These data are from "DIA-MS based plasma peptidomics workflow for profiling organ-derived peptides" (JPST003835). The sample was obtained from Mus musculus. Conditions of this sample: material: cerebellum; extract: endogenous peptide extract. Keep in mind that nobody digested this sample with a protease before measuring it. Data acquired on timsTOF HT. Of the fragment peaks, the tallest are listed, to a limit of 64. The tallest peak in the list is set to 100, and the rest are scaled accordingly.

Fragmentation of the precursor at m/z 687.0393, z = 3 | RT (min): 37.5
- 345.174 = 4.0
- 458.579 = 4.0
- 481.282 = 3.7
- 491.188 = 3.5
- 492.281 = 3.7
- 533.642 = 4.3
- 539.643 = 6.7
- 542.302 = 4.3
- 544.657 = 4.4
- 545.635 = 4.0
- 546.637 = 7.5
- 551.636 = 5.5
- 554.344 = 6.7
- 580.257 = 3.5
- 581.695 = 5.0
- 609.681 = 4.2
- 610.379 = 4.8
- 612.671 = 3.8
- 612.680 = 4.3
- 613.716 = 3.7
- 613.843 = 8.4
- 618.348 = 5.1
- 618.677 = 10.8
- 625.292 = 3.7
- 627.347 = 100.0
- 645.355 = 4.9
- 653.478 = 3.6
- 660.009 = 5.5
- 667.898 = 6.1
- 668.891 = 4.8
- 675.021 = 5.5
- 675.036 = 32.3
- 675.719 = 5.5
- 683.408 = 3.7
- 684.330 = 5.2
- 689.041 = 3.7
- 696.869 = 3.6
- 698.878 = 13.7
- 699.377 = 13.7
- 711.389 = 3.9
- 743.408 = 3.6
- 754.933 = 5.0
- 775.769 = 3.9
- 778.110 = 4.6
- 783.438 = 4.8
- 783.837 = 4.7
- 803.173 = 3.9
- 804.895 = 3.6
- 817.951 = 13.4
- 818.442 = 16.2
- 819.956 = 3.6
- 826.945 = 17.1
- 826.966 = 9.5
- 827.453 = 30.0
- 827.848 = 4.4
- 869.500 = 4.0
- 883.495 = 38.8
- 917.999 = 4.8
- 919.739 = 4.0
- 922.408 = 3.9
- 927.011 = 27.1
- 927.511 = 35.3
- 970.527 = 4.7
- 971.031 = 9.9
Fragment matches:
m/z 627.35: b5
m/z 610.38: b10(2+)
m/z 667.90: b11(2+) +D
m/z 754.93: b13(2+) +SS
m/z 783.44: b14(2+) +G
m/z 826.95: b15(2+) +S
m/z 883.50: b16(2+) +I
m/z 927.01: b17(2+) +S
m/z 970.53: b18(2+) +S
m/z 817.95: b15-H2O(2+)
m/z 818.44: b15-NH3(2+)
m/z 918.00: b17-H2O(2+)
m/z 827.45: b15(2+) M+1
m/z 927.51: b17(2+) M+1
m/z 971.03: b18(2+) M+1
Best candidate: RELIDPRLIIDSSGSISST 0.99
Mods: none
Formula: C87H151N25O32
Share of listed intensity explained: 53%
Cleavages seen: 9 of 18
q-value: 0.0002
Protein match: Coilin (Coil, Q5SU73)
Protein's organism: Mus musculus
Neutral mass: 2058.096 Da